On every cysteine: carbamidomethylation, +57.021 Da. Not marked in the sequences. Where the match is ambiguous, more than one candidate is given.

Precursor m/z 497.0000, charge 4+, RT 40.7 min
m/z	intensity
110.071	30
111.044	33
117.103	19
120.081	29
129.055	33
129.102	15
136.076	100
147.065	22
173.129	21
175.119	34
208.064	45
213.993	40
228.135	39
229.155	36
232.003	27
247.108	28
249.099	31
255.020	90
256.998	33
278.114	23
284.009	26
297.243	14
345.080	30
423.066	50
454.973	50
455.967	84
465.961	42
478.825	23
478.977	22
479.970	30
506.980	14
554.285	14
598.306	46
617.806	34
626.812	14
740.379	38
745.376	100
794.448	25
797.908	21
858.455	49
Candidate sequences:
1. VQYNNLEQHLFSAQHR at M+1: high
Elemental formula: C87H130N28O26; Theoretical neutral mass: 1982.9711 Da; Matched intensity: 35%; Backbone bonds with an ion: 7 of 15; From protein: DBF4-type zinc finger-containing protein 2 (ZDBF2, Q9HCK1); Position in protein: 13-28; Precursor neutral mass: 1983.971 Da (M+1 peak)
Assignments: imm. H 110.07 | imm. F 120.08 | imm. Y 136.08 | y1 175.12 | b2 228.14 | y5 598.31 | y10-H2O(2+) 617.81 | y10(2+) 626.81 | y12(2+) 740.38 | y6 745.38 | y7 858.46

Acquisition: Sampled organism(s): Homo sapiens. Enzymatic digestion was performed using trypsin. Fragmentation technique: HCD.